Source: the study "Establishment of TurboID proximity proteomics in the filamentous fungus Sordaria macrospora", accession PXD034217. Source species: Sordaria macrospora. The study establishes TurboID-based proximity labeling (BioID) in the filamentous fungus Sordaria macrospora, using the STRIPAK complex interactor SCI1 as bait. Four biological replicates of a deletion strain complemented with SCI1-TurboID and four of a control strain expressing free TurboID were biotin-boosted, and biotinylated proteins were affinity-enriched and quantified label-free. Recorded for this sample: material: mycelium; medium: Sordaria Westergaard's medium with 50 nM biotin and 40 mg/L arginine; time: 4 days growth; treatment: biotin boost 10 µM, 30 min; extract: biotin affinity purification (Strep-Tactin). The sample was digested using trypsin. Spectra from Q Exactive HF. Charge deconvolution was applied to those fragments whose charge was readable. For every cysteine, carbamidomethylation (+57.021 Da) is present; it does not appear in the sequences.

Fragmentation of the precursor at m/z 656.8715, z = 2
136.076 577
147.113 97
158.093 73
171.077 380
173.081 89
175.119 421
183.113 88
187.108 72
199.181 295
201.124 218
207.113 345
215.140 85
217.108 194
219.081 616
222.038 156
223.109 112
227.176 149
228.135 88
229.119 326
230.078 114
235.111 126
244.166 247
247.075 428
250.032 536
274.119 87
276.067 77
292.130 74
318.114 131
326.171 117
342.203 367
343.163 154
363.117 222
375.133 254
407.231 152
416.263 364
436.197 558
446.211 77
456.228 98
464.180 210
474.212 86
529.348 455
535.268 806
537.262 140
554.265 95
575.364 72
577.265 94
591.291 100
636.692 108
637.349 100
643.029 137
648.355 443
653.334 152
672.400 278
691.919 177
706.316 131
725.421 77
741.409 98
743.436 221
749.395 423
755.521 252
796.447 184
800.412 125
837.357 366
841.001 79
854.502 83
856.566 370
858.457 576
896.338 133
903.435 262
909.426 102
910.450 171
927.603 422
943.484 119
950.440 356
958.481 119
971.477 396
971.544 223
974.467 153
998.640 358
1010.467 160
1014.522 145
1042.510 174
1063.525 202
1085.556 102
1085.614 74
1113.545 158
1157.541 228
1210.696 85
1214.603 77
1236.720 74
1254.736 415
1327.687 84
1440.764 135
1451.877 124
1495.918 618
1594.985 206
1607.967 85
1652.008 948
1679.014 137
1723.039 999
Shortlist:
1. IDLLDAPEVVTK - 90%
Modifications: none
Calculated monoisotopic mass: 1311.7286 Da
Mass error: -0.1 ppm
Matched intensity: 12%
Bonds covered: 6 of 11
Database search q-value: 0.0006
Taxon: Sordaria macrospora
Observed mass: 1311.728 Da
Matched peaks: 147.113 = y1 | 201.124 = a2 | 229.119 = b2 | 342.203 = b3 | 648.355 = parent-NH3(2+) | 672.400 = y6 | 725.421 = y7-H2O | 743.436 = y7 | 858.457 = y8 | 971.544 = y9